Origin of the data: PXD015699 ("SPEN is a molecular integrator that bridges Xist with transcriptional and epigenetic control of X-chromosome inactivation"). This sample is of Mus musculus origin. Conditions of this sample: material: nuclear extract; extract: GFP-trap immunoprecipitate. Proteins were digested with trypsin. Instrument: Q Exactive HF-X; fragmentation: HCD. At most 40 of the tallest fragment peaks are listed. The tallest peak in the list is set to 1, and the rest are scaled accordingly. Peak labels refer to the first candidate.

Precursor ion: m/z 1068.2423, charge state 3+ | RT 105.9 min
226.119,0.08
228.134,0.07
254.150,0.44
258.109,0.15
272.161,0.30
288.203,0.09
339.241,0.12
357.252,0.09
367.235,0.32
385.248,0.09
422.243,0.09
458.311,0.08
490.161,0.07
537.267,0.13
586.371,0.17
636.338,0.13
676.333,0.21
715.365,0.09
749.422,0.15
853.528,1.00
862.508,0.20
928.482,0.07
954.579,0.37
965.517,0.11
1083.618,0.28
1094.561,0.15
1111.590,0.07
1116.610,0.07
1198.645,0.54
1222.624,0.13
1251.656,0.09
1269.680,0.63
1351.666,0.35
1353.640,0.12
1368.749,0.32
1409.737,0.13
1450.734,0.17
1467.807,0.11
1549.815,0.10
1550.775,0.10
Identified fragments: 288.203: y2+, 458.311: y4+, 586.371: y5+, 853.528: y8+, 954.579: y9+, 1083.618: y10+, 1198.645: y11+, 1269.680: y12+, 1368.749: y13+, 1467.807: y14+, 1409.737: y26++, 272.161: b3+, 385.248: b4+, 254.150: b3-H2O+, 367.235: b4-H2O+, 357.252: a4+, 228.134: NI internal, 258.109: EQ internal, 422.243: IPPN internal, 490.161: CEQE internal, 537.267: PPNID internal, 636.338: PPNIDV internal
Plausible peptides:
* ALSIPPNIDVLLCEQEVVADETPAVQAVLR [90%]
Monoisotopic mass: 3201.6955 Da | Precursor mass error: +3.0 ppm | Source protein: ATP-binding cassette sub-family F member 1 (Abcf1, Q6P542) | Neutral mass: 3201.705 Da | Order not shown by the fragments: A1-S3, P5-E16, P23-V25, A27-V28, L29-R30